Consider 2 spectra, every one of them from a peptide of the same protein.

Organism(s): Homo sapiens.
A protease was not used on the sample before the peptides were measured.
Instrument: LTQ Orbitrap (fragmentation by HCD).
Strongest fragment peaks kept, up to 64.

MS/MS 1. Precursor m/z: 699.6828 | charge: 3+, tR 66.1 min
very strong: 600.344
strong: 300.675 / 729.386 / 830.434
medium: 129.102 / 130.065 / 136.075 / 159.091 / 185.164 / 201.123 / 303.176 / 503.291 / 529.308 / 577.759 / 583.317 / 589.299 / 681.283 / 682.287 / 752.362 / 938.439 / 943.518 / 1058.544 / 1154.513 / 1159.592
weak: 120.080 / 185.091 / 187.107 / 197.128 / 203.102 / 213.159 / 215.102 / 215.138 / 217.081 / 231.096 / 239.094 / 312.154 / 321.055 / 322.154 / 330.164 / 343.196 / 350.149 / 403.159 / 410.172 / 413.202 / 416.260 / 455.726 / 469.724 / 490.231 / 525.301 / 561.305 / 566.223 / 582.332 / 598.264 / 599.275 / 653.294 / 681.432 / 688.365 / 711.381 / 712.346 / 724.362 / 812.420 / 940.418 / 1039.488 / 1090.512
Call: VDKM[Oxidation]VYWTDITEPSIGRA, probability 0.99
Peak labels: Imm-Y = 136.08 | Imm-W = 159.09 | internal-PS = 185.09 | a2 = 187.11 | internal-IT-H2O = 197.13 | internal-SI = 201.12 | internal-TE-CO = 203.10 | b2 = 215.10 | internal-IT = 215.14 | internal-TD = 217.08 | internal-TE = 231.10 | y6^2 = 300.68 | y3 = 303.18 | internal-TDI-H2O = 312.15 | internal-YW-CO = 322.15 | internal-TDI = 330.16 | b3 = 343.20 | internal-YW = 350.15 | internal-WTD = 403.16 | internal-M[Oxidation]VY = 410.17 | y4 = 416.26 | b7^2 = 469.72 | b4 = 490.23 | y5 = 503.29 | b5-CH4SO = 525.30 | a5 = 561.31 | internal-YWTD = 566.22 | b9^2 = 577.76 | y6-H2O = 582.33 | y6-NH3 = 583.32 | b5 = 589.30 | y6 = 600.34 | b6-CH4SO = 688.37 | y7-H2O = 711.38 | a6 = 724.36 | y7 = 729.39 | b6 = 752.36 | y8-H2O = 812.42 | y8 = 830.43 | b7 = 938.44 | y9 = 943.52 | b8 = 1039.49 | y10 = 1058.54 | b9-CH4SO = 1090.51 | b9 = 1154.51 | y11 = 1159.59

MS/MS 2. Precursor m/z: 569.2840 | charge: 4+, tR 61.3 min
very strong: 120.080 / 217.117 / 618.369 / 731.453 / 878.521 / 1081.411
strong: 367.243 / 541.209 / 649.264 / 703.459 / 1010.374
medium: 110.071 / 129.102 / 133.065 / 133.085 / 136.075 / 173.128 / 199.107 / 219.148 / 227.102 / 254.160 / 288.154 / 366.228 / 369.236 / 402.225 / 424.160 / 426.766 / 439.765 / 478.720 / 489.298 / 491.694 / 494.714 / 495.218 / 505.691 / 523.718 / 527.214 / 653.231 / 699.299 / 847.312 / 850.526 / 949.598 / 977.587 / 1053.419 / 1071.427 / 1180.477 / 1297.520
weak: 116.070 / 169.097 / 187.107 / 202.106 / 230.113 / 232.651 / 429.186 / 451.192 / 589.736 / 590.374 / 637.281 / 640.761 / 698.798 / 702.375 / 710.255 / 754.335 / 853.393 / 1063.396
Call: RPIPPGLFVPECDAHGHYAPT, probability 0.99
Peak labels: Imm-H = 110.07 | Imm-F = 120.08 | Imm-Y = 136.08 | internal-AP = 169.10 | y2-H2O = 199.11 | y2 = 217.12 | internal-PE = 227.10 | b4^2 = 232.65 | b2 = 254.16 | y3 = 288.15 | b7^2 = 366.23 | b3 = 367.24 | internal-GHYA = 429.19 | b8^2 = 439.77 | b9^2 = 489.30 | y10-H2O^2 = 527.21 | a6 = 590.37 | b6 = 618.37 | y12^2 = 649.26 | internal-PECDAH = 653.23 | y13^2 = 698.80 | y13^2 iso1 = 699.30 | a7 = 703.46 | b7 = 731.45 | a8 = 850.53 | y8 = 853.39 | b8 = 878.52 | a9 = 949.60 | b9 = 977.59 | y10-H2O = 1053.42 | y10 = 1071.43 | y12 = 1297.52

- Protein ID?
  Nidogen-1 (NID1, P14543).

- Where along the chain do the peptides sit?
  RPIPPGLFVPECDAHGHYAPT (867-887), VDKMVYWTDITEPSIGRA (988-1005).

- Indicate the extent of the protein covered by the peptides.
  Coverage: 39 of 1247 residues, 3%.